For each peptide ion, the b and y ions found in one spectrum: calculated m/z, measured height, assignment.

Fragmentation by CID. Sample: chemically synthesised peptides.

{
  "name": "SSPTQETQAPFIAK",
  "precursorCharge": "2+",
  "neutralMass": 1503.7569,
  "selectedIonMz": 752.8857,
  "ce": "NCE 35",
  "ions": [[501.230, 1, "b5"], [575.355, 16, "y5"], [630.273, 4, "b6"], [646.392, 10, "y6"], [665.854, 100, "y12(2+)"], [709.370, 1, "y13(2+)"], [731.321, 2, "b7"], [774.451, 4, "y7"], [859.379, 4, "b8"], [875.499, 9, "y8"], [930.416, 7, "b9"], [1004.541, 8, "y9"], [1132.600, 3, "y10"], [1174.537, 2, "b11"], [1287.622, 6, "b12"], [1358.659, 3, "b13"]]
}

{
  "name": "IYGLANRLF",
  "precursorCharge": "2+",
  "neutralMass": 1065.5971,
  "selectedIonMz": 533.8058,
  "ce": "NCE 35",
  "ions": [[166.086, 5, "y1"], [277.155, 26, "b2"], [279.170, 14, "y2"], [334.176, 17, "b3"], [367.221, 2, "y6(2+)"], [394.724, 12, "b7(2+)"], [395.732, 5, "y7(2+)"], [435.271, 6, "y3"], [447.260, 16, "b4"], [451.266, 29, "b8(2+)"], [477.264, 48, "y8(2+)"], [518.297, 17, "b5"], [549.314, 25, "y4"], [620.352, 59, "y5"], [733.436, 7, "y6"], [788.441, 11, "b7"], [790.457, 100, "y7"], [901.525, 23, "b8"], [953.520, 8, "y8"]]
}

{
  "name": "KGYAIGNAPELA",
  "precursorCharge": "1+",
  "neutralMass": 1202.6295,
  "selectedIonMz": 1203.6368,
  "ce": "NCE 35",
  "ions": [[420.224, 3, "b4"], [429.234, 11, "y4"], [500.271, 3, "y5"], [533.308, 22, "b5"], [590.330, 9, "b6"], [614.314, 2, "y6"], [671.336, 5, "y7"], [704.373, 16, "b7"], [775.410, 100, "b8"], [784.420, 11, "y8"], [855.457, 6, "y9"], [872.462, 9, "b9"], [1001.505, 31, "b10"], [1018.520, 3, "y10"], [1075.542, 11, "y11"], [1114.589, 93, "b11"]]
}

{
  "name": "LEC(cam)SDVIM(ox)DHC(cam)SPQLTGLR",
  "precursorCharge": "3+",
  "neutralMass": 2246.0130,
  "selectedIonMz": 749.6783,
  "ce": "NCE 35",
  "ions": [[243.134, 3, "b2"], [288.203, 2, "y2"], [403.165, 3, "b3"], [446.272, 2, "y4"], [559.356, 2, "y5"], [584.798, 2, "y10(2+)"], [605.224, 2, "b5"], [642.312, 3, "y11(2+)"], [687.415, 2, "y6"], [688.768, 2, "b11(2+)"], [704.292, 3, "b6"], [715.829, 11, "y12(2+)"], [732.284, 3, "b12(2+)"], [772.371, 12, "y13(2+)"], [784.468, 4, "y7"], [817.376, 2, "b7"], [821.906, 12, "y14(2+)"], [871.500, 2, "y8"], [879.419, 15, "y15(2+)"], [901.381, 16, "b15(2+)"], [922.935, 33, "y16(2+)"], [951.905, 1, "b16(2+)"], [1002.950, 100, "y17(2+)"], [1031.530, 1, "y9"], [1067.472, 7, "y18(2+)"]]
}

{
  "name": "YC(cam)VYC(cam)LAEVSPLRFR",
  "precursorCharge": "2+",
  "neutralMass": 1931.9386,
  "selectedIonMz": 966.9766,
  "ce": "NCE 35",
  "ions": [[322.187, 9, "y2"], [324.101, 13, "b2"], [423.170, 24, "b3"], [437.767, 4, "y7(2+)"], [478.288, 3, "y3"], [502.288, 1, "y8(2+)"], [537.806, 2, "y9(2+)"], [586.233, 5, "b4"], [591.373, 2, "y4"], [594.348, 8, "y10(2+)"], [674.364, 11, "y11(2+)"], [688.425, 21, "y5"], [746.264, 4, "b5"], [755.895, 23, "y12(2+)"], [775.457, 28, "y6"], [805.430, 29, "y13(2+)"], [806.387, 5, "b13(2+)"], [859.348, 10, "b6"], [874.526, 100, "y7"], [879.921, 3, "b14(2+)"], [885.445, 19, "y14(2+)"], [930.385, 17, "b7"], [1003.568, 9, "y8"], [1059.427, 18, "b8"], [1074.605, 21, "y9"], [1158.496, 7, "b9"], [1187.690, 10, "y10"], [1245.528, 3, "b10"], [1347.720, 8, "y11"], [1510.783, 3, "y12"], [1609.852, 2, "y13"], [1611.766, 11, "b13"], [1758.834, 23, "b14"]]
}

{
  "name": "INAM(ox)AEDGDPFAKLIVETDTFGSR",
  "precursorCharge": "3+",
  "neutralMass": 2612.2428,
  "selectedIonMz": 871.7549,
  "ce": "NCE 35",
  "ions": [[284.148, 1, "y5(2+)"], [299.171, 2, "b3"], [319.172, 3, "y3"], [446.207, 6, "b4"], [466.241, 5, "y4"], [506.241, 2, "y9(2+)"], [517.244, 6, "b5"], [567.289, 14, "y5"], [619.325, 2, "y11(2+)"], [646.286, 6, "b6"], [682.315, 38, "y6"], [683.372, 16, "y12(2+)"], [688.811, 8, "b13(2+)"], [718.891, 4, "y13(2+)"], [745.353, 40, "b14(2+)"], [761.313, 15, "b7"], [783.363, 34, "y7"], [792.425, 4, "y14(2+)"], [801.895, 51, "b15(2+)"], [818.335, 6, "b8"], [840.951, 61, "y15(2+)"], [851.429, 34, "b16(2+)"], [898.465, 8, "y16(2+)"], [912.406, 45, "y8"], [915.951, 12, "b17(2+)"], [926.976, 22, "y17(2+)"], [933.362, 18, "b9"], [966.475, 7, "b18(2+)"], [984.489, 13, "y18(2+)"], [1011.474, 100, "y9"], [1023.988, 12, "b19(2+)"], [1030.415, 5, "b10"], [1049.010, 29, "y19(2+)"], [1074.512, 8, "b20(2+)"], [1084.529, 37, "y20(2+)"], [1124.558, 19, "y10"], [1148.046, 7, "b21(2+)"], [1158.047, 24, "y21(2+)"], [1176.557, 6, "b22(2+)"], [1177.483, 4, "b11"], [1193.565, 40, "y22(2+)"], [1220.073, 4, "b23(2+)"], [1237.642, 6, "y11"], [1248.520, 6, "b12"], [1250.587, 16, "y23(2+)"], [1365.737, 2, "y12"], [1376.615, 3, "b13"], [1489.699, 3, "b14"], [1602.783, 3, "b15"], [1680.896, 2, "y15"]]
}